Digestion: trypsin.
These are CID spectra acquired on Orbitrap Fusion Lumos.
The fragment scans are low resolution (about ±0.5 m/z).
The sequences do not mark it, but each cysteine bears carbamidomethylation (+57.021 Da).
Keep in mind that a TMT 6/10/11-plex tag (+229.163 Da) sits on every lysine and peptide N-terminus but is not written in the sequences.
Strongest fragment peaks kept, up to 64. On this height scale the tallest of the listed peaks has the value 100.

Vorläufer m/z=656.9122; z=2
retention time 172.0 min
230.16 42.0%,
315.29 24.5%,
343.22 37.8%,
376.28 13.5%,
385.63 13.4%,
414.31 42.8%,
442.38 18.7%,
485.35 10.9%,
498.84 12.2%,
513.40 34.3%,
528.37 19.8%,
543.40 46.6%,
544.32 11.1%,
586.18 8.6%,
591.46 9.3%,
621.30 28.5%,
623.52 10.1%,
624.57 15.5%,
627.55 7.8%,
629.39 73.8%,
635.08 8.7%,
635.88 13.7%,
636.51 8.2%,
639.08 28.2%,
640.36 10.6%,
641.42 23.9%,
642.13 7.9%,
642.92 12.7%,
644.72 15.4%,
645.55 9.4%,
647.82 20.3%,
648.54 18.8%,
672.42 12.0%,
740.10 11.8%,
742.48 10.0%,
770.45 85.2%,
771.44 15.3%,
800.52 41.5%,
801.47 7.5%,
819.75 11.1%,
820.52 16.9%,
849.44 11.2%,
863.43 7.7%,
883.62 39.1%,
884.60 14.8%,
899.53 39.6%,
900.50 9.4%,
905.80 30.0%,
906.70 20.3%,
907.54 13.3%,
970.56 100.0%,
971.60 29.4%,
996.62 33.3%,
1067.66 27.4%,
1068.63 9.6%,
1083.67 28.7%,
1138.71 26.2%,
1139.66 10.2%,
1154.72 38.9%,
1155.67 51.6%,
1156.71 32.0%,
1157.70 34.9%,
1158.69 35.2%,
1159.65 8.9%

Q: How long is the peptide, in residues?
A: 10 residues long.

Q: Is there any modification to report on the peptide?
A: The answer is no.

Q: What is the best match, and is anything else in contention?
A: LAVQEILAAR
Match probability: 0.99
Other possibilities: -

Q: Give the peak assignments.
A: 970.56 y(9), 770.45 b(5), 543.40 y(5), 414.31 b(2), 800.52 y(7), 899.53 y(8), 883.62 b(6), 343.22 b(1), 513.40 b(3), 996.62 b(7), 971.60 y(9) iso1, 1067.66 b(8), 1138.71 b(9), 315.29 a(1), 641.42 b(4), 647.82 precursor-H2O^2, 771.44 b(5) iso1, 884.60 b(6) iso1, 672.42 y(6), 544.32 y(5) iso1, 485.35 a(3), 1139.66 b(9) iso1, 742.48 a(5), 1068.63 b(8) iso1, 900.50 y(8) iso1, 801.47 y(7) iso1

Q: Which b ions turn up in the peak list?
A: b1, b2, b3, b4, b5, b6, b7, b8 and b9.

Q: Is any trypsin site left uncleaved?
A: No.

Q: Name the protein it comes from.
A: Ankyrin repeat domain-containing protein 33B (Ankrd33b, Q3U0L2), residues 337 to 346.

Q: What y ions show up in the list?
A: y5, y6, y7, y8 and y9.